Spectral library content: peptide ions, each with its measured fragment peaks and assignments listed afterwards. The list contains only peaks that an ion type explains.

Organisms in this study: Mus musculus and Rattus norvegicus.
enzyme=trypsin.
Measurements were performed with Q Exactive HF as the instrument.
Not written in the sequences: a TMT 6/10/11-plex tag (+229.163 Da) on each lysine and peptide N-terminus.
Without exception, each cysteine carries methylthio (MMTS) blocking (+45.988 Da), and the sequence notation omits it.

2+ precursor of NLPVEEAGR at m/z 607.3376
(112.086,58) (R-NH3 immonium), (158.092,438) (y1-NH3),
(169.132,459) (internal PV-CO), (175.118,409) (y1),
(197.127,256) (internal PV), (201.086,60) (internal EA),
(211.143,57) (internal LP), (215.112,237) (y2-NH3),
(229.117,88) (internal VE), (230.168,933) (intact tag),
(232.138,64) (y2), (286.150,75) (y3-NH3),
(303.176,422) (y3), (316.215,260) (a1),
(326.169,118) (internal PVE), (344.211,983) (b1),
(429.299,387) (a2), (432.217,393) (y4),
(455.209,116) (internal PVEE), (457.294,999) (b2),
(598.824,255) (precursor-NH3++), (653.415,148) (b4),
(757.379,662) (y7), (782.455,365) (b5),
(870.462,99) (y8), (911.499,119) (b6)
Confidence: 99%

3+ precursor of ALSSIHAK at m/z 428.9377
(110.071,999) (H immonium), (181.107,26) (internal HA-CO),
(209.102,53) (internal HA), (230.169,507) (intact tag),
(273.211,126) (a1), (292.687,292) (y3++),
(301.205,318) (b1), (376.273,328) (y1),
(386.293,80) (a2), (414.289,190) (b2),
(419.750,51) (b6++), (447.310,758) (y2),
(473.325,118) (a3), (483.309,108) (b3-H2O),
(501.320,220) (b3), (560.356,129) (a4),
(570.341,205) (b4-H2O), (584.367,167) (y3),
(588.352,540) (b4), (673.440,88) (a5),
(683.424,115) (b5-H2O), (701.436,249) (b5)
Confidence: 99%